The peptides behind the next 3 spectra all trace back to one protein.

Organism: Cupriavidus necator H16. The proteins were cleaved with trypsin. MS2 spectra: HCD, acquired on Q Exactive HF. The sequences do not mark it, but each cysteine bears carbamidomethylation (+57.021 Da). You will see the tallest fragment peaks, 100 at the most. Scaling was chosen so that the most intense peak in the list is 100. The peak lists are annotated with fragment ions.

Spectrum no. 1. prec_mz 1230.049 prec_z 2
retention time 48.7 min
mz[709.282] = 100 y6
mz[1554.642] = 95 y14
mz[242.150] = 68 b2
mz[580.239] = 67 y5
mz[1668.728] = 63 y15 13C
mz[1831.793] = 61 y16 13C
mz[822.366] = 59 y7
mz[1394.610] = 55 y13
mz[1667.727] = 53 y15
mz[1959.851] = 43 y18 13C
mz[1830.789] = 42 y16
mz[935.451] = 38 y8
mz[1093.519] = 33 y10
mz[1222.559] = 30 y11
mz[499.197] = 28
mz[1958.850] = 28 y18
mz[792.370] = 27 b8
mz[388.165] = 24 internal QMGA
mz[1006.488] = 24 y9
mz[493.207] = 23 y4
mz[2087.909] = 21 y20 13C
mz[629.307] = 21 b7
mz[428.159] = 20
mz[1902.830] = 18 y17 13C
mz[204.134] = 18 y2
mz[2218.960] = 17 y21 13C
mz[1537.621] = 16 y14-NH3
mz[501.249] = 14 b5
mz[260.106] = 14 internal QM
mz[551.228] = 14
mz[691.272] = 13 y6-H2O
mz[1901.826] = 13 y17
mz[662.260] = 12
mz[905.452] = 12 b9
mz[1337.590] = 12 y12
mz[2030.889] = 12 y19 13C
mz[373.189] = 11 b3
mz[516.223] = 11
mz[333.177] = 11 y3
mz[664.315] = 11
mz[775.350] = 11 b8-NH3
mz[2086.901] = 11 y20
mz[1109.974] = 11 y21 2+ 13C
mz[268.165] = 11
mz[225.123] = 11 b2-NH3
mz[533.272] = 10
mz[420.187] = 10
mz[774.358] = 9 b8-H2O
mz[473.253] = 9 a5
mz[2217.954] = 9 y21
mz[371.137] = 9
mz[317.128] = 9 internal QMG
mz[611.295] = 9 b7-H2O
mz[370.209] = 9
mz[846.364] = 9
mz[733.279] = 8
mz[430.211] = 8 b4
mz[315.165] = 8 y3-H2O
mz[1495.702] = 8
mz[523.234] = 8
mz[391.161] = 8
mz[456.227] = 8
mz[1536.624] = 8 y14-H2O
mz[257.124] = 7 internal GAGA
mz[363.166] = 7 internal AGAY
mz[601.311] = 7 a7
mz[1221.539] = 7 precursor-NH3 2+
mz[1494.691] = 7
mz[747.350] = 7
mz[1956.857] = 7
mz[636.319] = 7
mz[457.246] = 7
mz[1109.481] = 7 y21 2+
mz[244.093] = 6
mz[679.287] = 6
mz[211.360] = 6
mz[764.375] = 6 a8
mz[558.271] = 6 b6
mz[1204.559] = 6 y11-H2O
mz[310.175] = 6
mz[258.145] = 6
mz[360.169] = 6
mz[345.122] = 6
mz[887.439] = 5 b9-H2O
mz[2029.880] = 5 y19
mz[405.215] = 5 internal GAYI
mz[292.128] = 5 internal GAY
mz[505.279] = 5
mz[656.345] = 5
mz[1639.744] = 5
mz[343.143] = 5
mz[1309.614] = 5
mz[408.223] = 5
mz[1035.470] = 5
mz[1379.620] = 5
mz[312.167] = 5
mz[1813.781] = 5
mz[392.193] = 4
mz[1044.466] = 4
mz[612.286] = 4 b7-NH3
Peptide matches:
1. IQMGAGAYICGDESALIESCEGK: 99%

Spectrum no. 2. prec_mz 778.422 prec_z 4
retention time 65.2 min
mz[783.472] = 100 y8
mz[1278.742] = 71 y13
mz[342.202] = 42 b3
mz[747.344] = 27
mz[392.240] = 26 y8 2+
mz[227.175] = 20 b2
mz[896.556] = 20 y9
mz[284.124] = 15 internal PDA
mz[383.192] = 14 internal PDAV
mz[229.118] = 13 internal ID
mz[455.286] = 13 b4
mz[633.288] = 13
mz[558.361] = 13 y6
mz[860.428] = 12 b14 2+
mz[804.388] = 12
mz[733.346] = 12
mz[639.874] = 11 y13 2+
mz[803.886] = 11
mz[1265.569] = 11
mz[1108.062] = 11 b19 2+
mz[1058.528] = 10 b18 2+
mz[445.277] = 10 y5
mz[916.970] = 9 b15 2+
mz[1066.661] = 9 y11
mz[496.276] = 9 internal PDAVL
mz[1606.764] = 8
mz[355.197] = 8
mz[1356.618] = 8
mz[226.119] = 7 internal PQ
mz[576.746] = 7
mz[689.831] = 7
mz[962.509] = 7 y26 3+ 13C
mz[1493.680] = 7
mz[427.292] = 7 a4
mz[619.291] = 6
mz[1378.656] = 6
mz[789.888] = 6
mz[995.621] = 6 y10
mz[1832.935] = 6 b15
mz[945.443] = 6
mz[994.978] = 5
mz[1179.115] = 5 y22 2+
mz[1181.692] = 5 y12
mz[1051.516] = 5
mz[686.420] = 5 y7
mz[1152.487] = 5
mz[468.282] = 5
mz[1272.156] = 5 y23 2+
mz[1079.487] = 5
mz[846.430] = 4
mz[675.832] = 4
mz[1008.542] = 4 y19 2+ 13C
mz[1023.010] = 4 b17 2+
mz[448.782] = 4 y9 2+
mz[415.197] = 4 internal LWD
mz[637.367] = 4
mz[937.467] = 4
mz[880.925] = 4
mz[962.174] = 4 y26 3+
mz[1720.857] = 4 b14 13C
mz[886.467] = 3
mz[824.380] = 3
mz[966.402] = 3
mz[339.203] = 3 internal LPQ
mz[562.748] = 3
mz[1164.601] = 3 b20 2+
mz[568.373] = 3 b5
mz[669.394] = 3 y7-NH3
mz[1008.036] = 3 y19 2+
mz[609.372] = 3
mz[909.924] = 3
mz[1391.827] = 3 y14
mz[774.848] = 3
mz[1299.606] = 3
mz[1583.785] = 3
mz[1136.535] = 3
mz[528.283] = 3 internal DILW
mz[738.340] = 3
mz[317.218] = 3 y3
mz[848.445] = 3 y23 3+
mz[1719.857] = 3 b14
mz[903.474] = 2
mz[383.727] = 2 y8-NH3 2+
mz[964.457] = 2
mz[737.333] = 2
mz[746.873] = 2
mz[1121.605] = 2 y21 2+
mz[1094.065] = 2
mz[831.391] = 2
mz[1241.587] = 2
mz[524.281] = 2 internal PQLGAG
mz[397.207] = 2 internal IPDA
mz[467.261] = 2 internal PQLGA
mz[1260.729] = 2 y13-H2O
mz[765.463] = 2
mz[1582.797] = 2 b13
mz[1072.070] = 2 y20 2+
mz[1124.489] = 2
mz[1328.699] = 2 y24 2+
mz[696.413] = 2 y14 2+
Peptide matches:
1. LIDILWDVQHEYGHIPDAVLPQLGAGLK: 99%

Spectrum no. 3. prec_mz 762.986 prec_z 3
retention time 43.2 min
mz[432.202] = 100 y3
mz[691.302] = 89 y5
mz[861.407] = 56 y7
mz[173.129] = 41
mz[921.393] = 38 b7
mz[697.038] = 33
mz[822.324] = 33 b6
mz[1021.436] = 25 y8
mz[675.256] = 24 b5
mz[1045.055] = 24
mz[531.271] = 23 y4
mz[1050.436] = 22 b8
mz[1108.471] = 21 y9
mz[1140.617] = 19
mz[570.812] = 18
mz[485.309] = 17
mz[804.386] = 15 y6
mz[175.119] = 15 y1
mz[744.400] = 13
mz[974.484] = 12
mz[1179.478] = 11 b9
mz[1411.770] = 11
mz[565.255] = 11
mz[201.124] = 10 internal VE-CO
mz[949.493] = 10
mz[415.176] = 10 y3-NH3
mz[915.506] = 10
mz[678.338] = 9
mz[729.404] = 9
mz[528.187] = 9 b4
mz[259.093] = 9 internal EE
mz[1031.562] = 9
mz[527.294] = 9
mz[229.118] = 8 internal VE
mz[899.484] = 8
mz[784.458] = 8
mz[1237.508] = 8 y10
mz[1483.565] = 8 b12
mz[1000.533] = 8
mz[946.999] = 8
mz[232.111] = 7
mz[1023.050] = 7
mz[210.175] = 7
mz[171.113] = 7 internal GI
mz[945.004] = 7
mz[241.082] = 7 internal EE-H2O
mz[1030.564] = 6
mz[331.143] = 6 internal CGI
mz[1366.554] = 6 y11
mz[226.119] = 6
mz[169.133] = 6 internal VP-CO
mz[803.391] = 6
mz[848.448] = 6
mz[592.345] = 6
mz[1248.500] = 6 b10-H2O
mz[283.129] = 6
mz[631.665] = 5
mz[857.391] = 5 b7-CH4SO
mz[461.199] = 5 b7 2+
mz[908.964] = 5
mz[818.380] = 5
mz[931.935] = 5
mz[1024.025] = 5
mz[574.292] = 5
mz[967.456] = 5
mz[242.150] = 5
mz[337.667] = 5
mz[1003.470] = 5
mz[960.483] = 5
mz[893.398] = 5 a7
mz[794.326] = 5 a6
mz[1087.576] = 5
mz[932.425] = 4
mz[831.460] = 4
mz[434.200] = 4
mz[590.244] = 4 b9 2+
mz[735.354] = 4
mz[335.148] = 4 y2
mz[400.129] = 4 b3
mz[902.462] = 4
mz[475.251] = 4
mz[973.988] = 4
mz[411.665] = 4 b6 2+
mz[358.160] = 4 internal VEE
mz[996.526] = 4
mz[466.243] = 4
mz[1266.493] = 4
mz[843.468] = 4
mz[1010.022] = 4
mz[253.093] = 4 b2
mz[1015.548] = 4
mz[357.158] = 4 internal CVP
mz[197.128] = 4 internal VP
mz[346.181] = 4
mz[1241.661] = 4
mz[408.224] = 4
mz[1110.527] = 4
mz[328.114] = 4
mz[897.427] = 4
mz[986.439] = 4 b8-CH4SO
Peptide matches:
1. DHM[Oxidation]QFFVEESCGICVPCR: 99%
Apparently also in the isolation window: RIEQMQAEGVTFRPGVM[Oxidation]VTDGELPAGIK, 4+, precursor 762.14. Ions: y5 485.309, b4 527.294, y8 784.458, y9 899.484, y10 1000.533

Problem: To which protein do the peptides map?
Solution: NAD-reducing hydrogenase HoxS subunit alpha (hoxF, P22317).

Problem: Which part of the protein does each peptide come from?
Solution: LIDILWDVQHEYGHIPDAVLPQLGAGLK (19-46), IQMGAGAYICGDESALIESCEGK (329-351), DHMQFFVEESCGICVPCR (489-506).

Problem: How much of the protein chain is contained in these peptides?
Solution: 69 of its 602 residues (11%).